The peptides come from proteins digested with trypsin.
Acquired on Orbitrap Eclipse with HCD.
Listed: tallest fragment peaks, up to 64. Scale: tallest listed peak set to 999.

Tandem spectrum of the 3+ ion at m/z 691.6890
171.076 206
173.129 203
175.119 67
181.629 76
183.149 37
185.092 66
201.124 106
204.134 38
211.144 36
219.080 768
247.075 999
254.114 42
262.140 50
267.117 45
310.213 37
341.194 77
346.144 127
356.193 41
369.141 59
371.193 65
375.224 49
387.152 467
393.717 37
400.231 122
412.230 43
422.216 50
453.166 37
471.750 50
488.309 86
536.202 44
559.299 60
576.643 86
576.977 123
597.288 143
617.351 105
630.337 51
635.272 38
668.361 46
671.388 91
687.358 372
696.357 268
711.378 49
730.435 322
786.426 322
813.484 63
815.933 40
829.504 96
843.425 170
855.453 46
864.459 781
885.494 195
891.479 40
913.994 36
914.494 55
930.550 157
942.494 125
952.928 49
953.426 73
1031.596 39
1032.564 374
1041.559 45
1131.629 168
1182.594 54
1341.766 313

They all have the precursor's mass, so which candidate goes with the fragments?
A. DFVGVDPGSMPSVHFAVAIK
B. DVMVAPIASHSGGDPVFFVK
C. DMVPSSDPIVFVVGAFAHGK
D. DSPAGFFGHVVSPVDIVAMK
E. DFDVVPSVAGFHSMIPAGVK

Candidate C. Match counts for b and y ions: 0 for A, 2 for B, 18 for C, 0 for D and 0 for E.

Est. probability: 99%
Peaks accounted for:
mz,ion
183.149,internal PI-CO
185.092,internal PS
204.134,y2
211.144,internal PI
219.080,a2
247.075,b2
310.213,internal PIV
341.194,y3
346.144,b3
371.193,internal VPSS
387.152,internal PSSD
393.717,y8^2
412.230,y4
559.299,y5
576.643,y17^3
576.977,y17^3+i
597.288,internal PSSDPI
630.337,y6
671.388,y13^2
687.358,y7
786.426,y8
815.933,y16^2
855.453,y17-H2O^2
864.459,y17^2
885.494,y9
913.994,y18^2
914.494,y18^2+i
1032.564,y10
1131.629,y11
1341.766,y13